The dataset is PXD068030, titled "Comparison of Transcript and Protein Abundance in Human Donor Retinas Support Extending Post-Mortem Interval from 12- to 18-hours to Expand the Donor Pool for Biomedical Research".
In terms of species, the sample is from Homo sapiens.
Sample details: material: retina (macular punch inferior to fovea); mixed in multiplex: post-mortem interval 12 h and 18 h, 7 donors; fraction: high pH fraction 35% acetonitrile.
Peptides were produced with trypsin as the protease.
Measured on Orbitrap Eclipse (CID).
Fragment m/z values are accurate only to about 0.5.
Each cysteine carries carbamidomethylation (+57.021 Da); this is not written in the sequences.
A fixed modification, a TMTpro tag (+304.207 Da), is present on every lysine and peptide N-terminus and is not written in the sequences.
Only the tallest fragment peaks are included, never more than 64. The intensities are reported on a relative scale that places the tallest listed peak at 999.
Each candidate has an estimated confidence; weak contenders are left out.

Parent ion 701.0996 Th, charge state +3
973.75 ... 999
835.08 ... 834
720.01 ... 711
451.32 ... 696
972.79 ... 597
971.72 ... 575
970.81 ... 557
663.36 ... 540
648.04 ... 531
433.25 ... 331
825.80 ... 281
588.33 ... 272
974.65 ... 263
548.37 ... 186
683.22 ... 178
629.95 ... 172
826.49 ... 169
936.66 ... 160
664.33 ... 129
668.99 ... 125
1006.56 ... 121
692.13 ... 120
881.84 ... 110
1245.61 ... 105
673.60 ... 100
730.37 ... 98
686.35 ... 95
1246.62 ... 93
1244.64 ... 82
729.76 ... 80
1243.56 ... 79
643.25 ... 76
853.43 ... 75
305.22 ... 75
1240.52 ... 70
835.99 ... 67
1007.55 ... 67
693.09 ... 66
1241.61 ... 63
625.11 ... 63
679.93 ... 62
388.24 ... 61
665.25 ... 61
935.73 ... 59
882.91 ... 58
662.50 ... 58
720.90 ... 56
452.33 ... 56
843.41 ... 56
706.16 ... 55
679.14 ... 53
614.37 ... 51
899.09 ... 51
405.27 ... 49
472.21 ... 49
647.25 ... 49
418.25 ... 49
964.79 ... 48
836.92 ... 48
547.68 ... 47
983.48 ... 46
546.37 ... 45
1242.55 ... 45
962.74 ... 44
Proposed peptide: QPLSIYKPDK (confidence 99%)
Modifications: only the fixed ones; Theoretical neutral mass: 2100.2765 Da; Error: +0.2 ppm; Bond coverage: 7 of 9; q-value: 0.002
Peak labels: 405.27 a1, 433.25 b1, 451.32 y1, 452.33 y1 iso1, 548.37 y2-H2O or y4²⁺, 629.95 y5²⁺, 643.25 b3, 663.36 y3, 664.33 y3 iso1, 686.35 y6²⁺, 720.01 b7²⁺, 729.76 y7²⁺, 730.37 b4, 825.80 b9²⁺ or y9-H2O²⁺, 835.08 y9²⁺, 843.41 b5, 1006.56 b6, 1007.55 b6 iso1